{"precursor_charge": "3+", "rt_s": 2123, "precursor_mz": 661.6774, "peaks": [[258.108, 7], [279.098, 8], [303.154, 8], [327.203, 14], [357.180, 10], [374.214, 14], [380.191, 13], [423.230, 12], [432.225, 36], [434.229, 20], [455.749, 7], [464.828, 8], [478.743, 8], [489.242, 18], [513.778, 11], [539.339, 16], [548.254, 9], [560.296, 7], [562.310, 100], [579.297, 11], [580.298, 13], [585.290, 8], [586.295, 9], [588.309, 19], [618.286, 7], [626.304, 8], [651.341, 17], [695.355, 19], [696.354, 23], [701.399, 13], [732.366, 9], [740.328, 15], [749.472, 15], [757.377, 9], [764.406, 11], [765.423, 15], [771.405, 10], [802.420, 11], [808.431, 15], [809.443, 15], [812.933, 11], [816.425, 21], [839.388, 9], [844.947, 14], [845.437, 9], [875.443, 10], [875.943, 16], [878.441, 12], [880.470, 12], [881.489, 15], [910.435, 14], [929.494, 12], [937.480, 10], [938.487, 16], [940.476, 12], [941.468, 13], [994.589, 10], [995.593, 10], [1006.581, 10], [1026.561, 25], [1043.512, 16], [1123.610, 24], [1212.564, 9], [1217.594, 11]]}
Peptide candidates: {"VQELDFQPPLDIVDGAAR": "99%"}
Mods: none
Molecular formula: C88H139N23O29
Precursor mass error: -0.3 ppm
Share of listed intensity explained: 33%
Bonds covered: 13 of 17
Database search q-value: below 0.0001
Species: Myxococcus xanthus
Stretches of unproven order: V1-Q2, G15-R18
Peak annotations: y_4 (374.214), y_5 (489.242), y_6 (588.309), y_7 (701.399), y_8 (816.425), y_9 (929.494), y_10 (1026.561), y_10++ (513.778), y_11 (1123.610), y_11++ (562.310), y_14++ (757.377), y_16++ (878.441), b_3 (357.180), b_5 (585.290), b_6 (732.366)

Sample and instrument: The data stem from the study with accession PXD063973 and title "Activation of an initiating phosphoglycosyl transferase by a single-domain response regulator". The biological material was derived from Myxococcus xanthus DK 1622. Experimental condition: strain: DK1622 background; material: cells. The protease here was trypsin. MS/MS on Orbitrap Exploris 480, fragmentation by HCD.